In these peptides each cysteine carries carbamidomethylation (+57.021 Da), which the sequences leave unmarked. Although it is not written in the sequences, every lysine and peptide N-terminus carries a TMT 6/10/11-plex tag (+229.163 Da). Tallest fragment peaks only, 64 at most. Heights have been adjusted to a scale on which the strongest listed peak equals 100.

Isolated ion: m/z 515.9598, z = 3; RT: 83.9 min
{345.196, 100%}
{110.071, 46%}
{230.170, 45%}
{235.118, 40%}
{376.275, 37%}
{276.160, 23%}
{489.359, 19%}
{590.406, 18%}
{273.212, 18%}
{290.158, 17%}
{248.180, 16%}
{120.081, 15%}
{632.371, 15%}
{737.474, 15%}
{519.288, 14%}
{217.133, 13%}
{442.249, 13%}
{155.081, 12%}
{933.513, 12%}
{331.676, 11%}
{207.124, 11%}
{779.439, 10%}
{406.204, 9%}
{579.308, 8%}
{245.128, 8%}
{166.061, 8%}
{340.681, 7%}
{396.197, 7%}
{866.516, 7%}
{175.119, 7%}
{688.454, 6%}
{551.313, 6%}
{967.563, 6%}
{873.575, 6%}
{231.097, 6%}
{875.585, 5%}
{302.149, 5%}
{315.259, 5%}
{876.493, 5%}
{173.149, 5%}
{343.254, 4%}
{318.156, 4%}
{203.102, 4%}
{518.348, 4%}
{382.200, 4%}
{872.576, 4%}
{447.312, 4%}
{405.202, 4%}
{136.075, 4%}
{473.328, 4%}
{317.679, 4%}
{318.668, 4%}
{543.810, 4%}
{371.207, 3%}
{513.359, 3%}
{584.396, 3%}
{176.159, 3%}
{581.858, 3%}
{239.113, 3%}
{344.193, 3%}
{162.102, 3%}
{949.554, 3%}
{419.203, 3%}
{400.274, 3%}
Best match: DPHTEFTLK
Confidence: 99%
Other contenders: none
Modified residues: only the fixed ones | Elemental formula: C65[13C]8H114N14[15N]2O20 | Matched intensity: 62% | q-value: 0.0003 | From protein: Collagen alpha-1(XII) chain (Col12a1, Q60847) | Residues whose order the peaks leave open: none
Peak labels: 110.071 is immonium H; 120.081 is immonium F; 203.102 is int(TE-CO); 207.124 is int(PH-CO); 230.170 is whole tag; 231.097 is int(TE); 235.118 is int(PH); 239.113 is int(HT); 290.158 is b3^2; 331.676 is b4-H2O^2; 340.681 is b4^2; 345.196 is b1; 376.275 is y1; 396.197 is b5-H2O^2; 405.202 is b5^2; 442.249 is b2; 489.359 is y2; 543.810 is y7-H2O^2; 551.313 is a3; 579.308 is b3; 590.406 is y3; 737.474 is y4; 866.516 is y5; 949.554 is y6-H2O; 967.563 is y6

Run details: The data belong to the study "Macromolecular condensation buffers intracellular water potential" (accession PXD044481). Taxon: Mus musculus. Sample details: material: primary lung fibroblasts; tmt channels: control, hypoosmotic, hyperosmotic, low temperature, high temperature (duplicates) mixed in one run. The proteins underwent trypsin digestion. Instrument used: Q Exactive. Fragmentation used: HCD.